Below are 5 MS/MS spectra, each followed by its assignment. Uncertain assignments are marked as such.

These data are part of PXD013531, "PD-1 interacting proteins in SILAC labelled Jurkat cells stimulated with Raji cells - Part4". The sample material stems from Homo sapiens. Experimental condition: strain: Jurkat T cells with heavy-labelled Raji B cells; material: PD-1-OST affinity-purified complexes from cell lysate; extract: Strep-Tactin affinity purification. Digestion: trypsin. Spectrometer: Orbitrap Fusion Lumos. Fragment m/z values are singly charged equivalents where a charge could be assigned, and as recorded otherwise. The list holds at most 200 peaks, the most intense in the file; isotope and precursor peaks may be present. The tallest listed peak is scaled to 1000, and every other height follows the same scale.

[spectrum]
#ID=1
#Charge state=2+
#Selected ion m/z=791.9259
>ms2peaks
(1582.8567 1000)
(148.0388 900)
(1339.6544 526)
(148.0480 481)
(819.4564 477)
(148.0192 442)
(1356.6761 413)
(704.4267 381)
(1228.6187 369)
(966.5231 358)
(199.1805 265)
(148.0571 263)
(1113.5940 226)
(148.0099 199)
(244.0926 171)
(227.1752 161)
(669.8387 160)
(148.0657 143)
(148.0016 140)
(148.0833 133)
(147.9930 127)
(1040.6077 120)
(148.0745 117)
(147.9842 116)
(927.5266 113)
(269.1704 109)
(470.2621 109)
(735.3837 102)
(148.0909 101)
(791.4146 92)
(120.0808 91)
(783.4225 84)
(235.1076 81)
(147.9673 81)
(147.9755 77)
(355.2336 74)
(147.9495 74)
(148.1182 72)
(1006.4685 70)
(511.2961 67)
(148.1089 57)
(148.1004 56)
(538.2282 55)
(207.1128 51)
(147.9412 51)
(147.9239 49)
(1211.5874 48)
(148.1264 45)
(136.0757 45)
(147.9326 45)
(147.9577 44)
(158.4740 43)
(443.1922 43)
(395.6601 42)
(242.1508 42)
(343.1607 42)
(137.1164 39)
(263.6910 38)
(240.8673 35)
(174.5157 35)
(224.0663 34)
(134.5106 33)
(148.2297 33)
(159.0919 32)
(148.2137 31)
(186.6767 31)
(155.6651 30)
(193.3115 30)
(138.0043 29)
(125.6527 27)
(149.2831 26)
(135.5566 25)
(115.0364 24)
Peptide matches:
1. LIAQGSFTER[Label:13C(6)15N(4)]DAVR[Label:13C(6)15N(4)]: 40%
2. something unlisted: 60%
Peak labels: 120.0808 imm. F, 199.1805 a2+, 227.1752 b2+, 355.2336 y3+, 470.2621 y4+, 669.8387 y12-H2O++, 735.3837 y13++, 1113.5940 b10+, 1211.5874 b11-NH3+, 1228.6187 b11+, 1339.6544 y12-NH3+, 1356.6761 y12+, 1582.8567 precursor+

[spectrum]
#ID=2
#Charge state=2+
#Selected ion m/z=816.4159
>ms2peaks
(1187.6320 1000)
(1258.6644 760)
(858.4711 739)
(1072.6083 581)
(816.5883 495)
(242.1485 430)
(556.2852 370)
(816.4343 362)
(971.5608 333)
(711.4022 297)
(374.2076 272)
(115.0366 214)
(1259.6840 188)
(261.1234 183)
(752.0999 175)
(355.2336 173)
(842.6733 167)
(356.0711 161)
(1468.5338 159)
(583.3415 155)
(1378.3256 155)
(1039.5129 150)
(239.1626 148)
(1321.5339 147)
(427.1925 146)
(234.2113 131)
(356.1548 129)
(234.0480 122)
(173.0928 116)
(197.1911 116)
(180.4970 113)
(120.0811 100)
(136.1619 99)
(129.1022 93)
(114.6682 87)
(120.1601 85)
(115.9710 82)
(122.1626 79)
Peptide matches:
1. ASNTADTLFQEVLGR[Label:13C(6)15N(4)]: 99%
Elemental formula: C63[13C]6H112N16[15N]4O25
Theoretical neutral mass: 1630.8190 Da
Peak labels: 120.0811 imm. F, 173.0928 int TA, 242.1485 y2+, 355.2336 y3+, 356.1548 b4-H2O+, 427.1925 b5-H2O+, 583.3415 y5+, 711.4022 y6+, 858.4711 y7+, 971.5608 y8+, 1072.6083 y9+, 1187.6320 y10+, 1258.6644 y11+, 1259.6840 y11+ isotope

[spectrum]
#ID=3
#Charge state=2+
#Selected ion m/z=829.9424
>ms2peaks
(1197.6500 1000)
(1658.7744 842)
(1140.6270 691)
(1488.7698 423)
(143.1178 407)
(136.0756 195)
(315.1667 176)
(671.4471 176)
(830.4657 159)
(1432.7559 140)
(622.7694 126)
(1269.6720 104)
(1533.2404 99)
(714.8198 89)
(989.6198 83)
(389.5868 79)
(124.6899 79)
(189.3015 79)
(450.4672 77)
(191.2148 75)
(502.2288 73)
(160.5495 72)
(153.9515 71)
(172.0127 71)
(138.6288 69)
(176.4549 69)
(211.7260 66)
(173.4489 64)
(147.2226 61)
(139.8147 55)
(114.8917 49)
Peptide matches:
1. DAFAGGVK[Label:13C(6)15N(2)]PFELHPR[Label:13C(6)15N(4)]: 45%
2. something unlisted: 55%
Peak labels: 1140.6270 y9+, 1197.6500 y10+

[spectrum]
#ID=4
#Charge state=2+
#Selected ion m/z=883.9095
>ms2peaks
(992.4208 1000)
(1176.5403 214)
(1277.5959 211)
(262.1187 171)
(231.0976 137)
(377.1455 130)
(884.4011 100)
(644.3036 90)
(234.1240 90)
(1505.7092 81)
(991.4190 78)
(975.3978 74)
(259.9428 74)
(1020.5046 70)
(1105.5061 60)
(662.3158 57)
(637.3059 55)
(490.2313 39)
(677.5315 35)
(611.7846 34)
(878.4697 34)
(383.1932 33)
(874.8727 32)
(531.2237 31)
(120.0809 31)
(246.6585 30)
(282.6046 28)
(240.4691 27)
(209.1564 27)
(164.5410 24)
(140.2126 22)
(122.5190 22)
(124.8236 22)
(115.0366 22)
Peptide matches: no reliable match

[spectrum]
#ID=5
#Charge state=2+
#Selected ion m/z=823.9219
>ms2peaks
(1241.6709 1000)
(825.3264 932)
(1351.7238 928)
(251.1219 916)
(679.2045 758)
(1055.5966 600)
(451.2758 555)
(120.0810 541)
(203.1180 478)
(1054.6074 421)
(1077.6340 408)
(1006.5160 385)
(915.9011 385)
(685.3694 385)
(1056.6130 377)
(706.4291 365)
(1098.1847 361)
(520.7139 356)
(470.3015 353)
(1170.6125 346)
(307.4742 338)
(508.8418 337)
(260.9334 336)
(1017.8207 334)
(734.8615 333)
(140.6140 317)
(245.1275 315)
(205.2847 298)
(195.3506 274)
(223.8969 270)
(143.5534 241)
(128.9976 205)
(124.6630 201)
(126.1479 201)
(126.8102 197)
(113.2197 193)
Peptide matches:
1. GISGK[Label:13C(6)15N(2)]GPGAGDGPGGAFAR[Label:13C(6)15N(4)]: 60%
2. something unlisted: 40%
Peak labels: 120.0810 imm. F, 451.2758 b5+, 685.3694 y7+